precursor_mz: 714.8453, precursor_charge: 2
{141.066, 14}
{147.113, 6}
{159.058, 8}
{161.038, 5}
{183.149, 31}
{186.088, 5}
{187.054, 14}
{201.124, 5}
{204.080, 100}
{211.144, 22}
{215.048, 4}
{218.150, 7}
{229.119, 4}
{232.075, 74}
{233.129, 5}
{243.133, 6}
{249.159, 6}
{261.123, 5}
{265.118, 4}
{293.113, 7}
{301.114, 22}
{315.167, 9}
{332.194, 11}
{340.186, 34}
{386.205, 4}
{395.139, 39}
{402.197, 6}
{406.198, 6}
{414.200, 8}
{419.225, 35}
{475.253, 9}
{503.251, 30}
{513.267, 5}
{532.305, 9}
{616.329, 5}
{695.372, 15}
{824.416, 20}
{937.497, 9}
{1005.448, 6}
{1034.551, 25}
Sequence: C(cam)AYPIEYISNAK
Chance of being right: 99%
Modifications: carbamidomethylation on C1
Elemental formula: C64H97N15O20S
Precursor error: +0.4 ppm
Bonds covered: 10 of 11
Protein match: Phosphoenolpyruvate carboxykinase (ATP) (MMYC01_209539, A0A175VS81)
Residues: 401-412
Protein's organism: Madurella mycetomatis
Measured neutral mass: 1427.676 Da
Fragment matches:
m/z 147.113: y1
m/z 183.149: internal PI-28
m/z 186.088: internal NA
m/z 201.124: y2-17
m/z 204.080: a2
m/z 211.144: internal PI
m/z 218.150: y2
m/z 232.075: b2
m/z 233.129: internal YP-28
m/z 243.133: internal IE
m/z 261.123: internal YP
m/z 265.118: internal EY-28
m/z 293.113: internal EY
m/z 315.167: y3-17
m/z 332.194: y3
m/z 340.186: internal PIE
m/z 386.205: internal ISNA
m/z 395.139: b3
m/z 402.197: y4-17
m/z 406.198: internal IEY
m/z 419.225: y4
m/z 503.251: internal YPIE
m/z 532.305: y5
m/z 695.372: y6
m/z 824.416: y7
m/z 937.497: y8
m/z 1034.551: y9

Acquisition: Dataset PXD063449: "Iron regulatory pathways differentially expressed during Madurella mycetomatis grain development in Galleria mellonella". The sample analysed here came from Madurella mycetomatis. Conditions of this sample: strain: MM55; material: mycelia; treatment: iron limitation; time: 7 days; medium: iron-deplete yeast nitrogen base with glucose and glutamine, pH 6.5; extract: SDS lysate, FASP tryptic digest. The protease here was trypsin. Mass spectrometer: Q Exactive. Fragmentation method: HCD.